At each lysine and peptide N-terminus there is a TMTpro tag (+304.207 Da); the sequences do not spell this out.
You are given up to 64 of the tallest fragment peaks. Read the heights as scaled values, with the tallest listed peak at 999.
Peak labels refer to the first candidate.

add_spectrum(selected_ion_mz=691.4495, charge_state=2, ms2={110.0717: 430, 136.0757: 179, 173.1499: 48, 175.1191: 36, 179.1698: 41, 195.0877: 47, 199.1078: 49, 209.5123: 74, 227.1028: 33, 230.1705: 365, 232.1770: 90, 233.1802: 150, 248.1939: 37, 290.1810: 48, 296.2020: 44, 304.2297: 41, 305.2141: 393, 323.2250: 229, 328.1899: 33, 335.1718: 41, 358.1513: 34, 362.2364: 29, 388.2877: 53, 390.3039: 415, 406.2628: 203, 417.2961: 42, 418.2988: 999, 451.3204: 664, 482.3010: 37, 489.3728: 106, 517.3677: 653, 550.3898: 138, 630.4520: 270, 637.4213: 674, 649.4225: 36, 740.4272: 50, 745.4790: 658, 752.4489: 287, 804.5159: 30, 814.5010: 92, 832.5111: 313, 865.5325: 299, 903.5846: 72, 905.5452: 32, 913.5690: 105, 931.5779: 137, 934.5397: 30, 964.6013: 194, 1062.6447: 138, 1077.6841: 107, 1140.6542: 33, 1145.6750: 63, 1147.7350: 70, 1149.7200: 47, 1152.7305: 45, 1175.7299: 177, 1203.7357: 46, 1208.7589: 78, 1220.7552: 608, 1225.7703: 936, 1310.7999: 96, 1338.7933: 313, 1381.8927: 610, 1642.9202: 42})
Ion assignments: y1 +K 451.3204 | y2 +V 550.3898 | y3 +S 637.4213 | y4 +D 752.4489 | y5 +L 865.5325 | y6 +V 964.6013 | b1 +L 418.2988 | b2 +V 517.3677 | b3 +L 630.4520 | b4 +D 745.4790 | b5 +S 832.5111 | b6 +V 931.5779 | b5-18 814.5010 | b6-18 913.5690 | a1 390.3039 | a2 489.3728 | a5 804.5159 | a6 903.5846 | precursor 1381.8927 | VLD internal 328.1899 | whole tag 305.2141
Candidates, best first:
* LVLDSVK, probability 99%
Chemical formula: C51[13C]14H114N10[15N]4O17 | Monoisotopic mass: 1380.8837 Da | Mass error: +0.5 ppm | Explained intensity: 57% | Precursor neutral mass: 1380.884 Da

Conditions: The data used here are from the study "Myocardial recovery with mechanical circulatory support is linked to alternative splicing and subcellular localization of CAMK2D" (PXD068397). Species of origin: Homo sapiens. Proteins were cut into peptides with trypsin. Source instrument: Q Exactive HF-X. Fragment peaks have been charge-reduced to 1+ wherever their charge could be determined.